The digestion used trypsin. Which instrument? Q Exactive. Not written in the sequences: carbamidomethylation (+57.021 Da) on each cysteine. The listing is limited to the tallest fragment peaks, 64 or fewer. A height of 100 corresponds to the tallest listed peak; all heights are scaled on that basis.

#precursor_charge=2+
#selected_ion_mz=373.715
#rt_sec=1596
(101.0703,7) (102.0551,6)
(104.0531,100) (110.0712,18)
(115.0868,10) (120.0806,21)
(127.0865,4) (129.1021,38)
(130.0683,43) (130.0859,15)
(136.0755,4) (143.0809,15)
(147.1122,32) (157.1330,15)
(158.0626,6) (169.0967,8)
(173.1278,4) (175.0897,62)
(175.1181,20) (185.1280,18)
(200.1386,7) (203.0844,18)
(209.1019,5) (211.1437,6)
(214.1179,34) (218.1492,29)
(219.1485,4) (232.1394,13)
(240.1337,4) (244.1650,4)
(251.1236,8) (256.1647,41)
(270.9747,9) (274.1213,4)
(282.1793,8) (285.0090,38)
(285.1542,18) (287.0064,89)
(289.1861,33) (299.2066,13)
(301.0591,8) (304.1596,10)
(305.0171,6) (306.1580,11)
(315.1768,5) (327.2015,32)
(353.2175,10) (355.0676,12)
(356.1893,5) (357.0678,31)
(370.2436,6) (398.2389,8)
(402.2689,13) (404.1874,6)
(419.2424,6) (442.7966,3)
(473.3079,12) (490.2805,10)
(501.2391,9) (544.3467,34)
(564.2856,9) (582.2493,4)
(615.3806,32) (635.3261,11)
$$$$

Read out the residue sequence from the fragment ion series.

Precursor record: m/z 373.715 | charge 2+ | neutral mass 745.415 Da.

y-ion series, C-terminus onward, starting at 19.018 (water plus a proton):
y1 147.1122: +128.0944 = K
y2 218.1492: +71.0370 = A
y3 289.1861: +71.0369 = A
y4 402.2689: +113.0828 = L/I
y5 473.3079: +71.0390 = A
y6 544.3467: +71.0388 = A
y7 615.3806: +71.0339 = A
The gap from the last y ion to the whole peptide (MH+) is 131.04, which corresponds to M

b ladder (N-terminus first), start = proton (1.007):
b2 203.0844: +202.0771 = tentatively A + M, or D + S, or T + T, order unknown
b3 274.1213: +71.0369 = A

The match is the peptide MAAALAAK. Its calculated mass is 745.416 Da. These steps cannot tell L from I.

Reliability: very strong, 98%
Marked peaks: 104.05 = M immonium, 175.09 = a2, 256.16 = internal AAL, 129.10 = y1-H2O, 214.12 = internal AAA, 544.35 = y6, 289.19 = y3, 327.20 = internal AAAL, 615.38 = y7, 147.11 = y1, 218.15 = y2, 203.08 = b2, 130.09 = y1-NH3, 402.27 = y4, 473.31 = y5, 200.14 = y2-H2O, 274.12 = b3